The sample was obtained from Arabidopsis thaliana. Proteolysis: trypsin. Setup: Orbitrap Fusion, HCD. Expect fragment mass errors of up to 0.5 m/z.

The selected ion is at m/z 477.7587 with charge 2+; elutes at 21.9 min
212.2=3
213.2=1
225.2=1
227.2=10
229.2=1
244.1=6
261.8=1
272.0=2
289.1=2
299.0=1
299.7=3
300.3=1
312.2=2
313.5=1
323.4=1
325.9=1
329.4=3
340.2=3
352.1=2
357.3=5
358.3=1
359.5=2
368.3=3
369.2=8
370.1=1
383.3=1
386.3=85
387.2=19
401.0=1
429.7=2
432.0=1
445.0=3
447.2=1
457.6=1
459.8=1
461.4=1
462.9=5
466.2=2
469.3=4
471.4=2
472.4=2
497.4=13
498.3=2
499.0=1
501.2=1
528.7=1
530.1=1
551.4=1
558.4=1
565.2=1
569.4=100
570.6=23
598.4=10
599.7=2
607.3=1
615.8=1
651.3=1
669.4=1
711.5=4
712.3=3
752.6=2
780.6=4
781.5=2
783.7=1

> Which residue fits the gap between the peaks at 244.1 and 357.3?
With a residue mass of 113.1, leucine or isoleucine (L/I) matches the gap of 113.2.

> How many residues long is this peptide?
Peptide length = 8 residues.

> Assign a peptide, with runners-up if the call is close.
SRIPDPNR (99%)

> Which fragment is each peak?
y3 +PNR at 386.3, y5 +PD at 598.4, y5²⁺ at 299.7, y6 +I at 711.5, b2 +SR at 244.1, b3 +I at 357.3, b5 +PD at 569.4, b7 +PN at 780.6, y3-H2O at 368.3, y3-NH3 at 369.2, b2-NH3 at 227.2, b3-NH3 at 340.2, a3 at 329.4, b3+i at 358.3, y3-NH3+i at 370.1, y3+i at 387.2, b5+i at 570.6, b7+i at 781.5